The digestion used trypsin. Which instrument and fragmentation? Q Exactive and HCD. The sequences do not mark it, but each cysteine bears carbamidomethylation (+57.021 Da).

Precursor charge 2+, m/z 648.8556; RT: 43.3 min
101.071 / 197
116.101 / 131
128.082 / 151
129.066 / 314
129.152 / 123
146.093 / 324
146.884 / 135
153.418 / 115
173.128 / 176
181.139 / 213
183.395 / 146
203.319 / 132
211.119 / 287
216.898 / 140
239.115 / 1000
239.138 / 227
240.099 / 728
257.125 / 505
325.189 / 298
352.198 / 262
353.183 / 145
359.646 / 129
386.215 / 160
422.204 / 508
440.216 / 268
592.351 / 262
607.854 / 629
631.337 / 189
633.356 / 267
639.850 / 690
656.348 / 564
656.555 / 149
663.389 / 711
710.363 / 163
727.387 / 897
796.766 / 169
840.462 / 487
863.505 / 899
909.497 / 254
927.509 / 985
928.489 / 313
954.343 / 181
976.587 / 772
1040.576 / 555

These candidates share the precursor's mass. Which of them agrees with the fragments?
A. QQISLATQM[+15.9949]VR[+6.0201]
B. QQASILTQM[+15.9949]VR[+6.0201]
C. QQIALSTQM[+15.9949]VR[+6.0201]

(A)
The b and y ions that match come to 7 for A, 4 for B and 5 for C.

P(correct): 99%
Ions assigned:
ion	m/z
a1	101.071
y1	181.139
b2-18	239.115
b2-17	240.099
b2	257.125
b3-18	352.198
b3-17	353.183
b4-17	440.216
y5-64	592.351
precursor-18^2	639.850
y5	656.348
y6-64	663.389
y6-17	710.363
y6	727.387
y7	840.462
y8-64	863.505
y8-18	909.497
y8	927.509
y9-64	976.587
y9	1040.576